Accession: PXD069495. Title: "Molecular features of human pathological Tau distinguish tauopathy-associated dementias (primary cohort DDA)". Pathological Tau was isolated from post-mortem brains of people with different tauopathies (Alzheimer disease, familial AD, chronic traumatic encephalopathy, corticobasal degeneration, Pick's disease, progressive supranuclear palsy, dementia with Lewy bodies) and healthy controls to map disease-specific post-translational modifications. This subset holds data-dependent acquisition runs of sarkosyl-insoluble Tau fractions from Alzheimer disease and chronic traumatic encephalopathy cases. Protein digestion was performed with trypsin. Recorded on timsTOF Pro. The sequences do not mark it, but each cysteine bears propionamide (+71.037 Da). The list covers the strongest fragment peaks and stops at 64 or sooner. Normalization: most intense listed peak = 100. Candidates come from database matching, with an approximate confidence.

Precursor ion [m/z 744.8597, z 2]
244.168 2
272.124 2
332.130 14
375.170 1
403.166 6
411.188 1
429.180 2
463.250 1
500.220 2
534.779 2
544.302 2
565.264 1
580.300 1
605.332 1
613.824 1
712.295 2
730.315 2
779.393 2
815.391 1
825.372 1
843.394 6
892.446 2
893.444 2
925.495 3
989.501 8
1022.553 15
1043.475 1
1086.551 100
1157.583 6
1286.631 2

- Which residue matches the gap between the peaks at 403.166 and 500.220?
  The separation is 97.054, consistent with proline (P) at residue mass 97.053.

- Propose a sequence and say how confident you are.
  MAEAPPSEAM[+15.9949]TLPK [99%]

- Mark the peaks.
    244.168 y2+
  272.124 internal AEA
  332.130 b3+
  375.170 a4+
  403.166 b4+
  411.188 internal PPSE
  500.220 b5+
  534.779 y10-H2O++
  605.332 y5+
  892.446 y8+
  893.444 y8+ isotope
  925.495 y9-CH4SO+
  989.501 y9+
  1022.553 y10-CH4SO+
  1086.551 y10+
  1157.583 y11+
  1286.631 y12+

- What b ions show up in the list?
  b3, b4 and b5.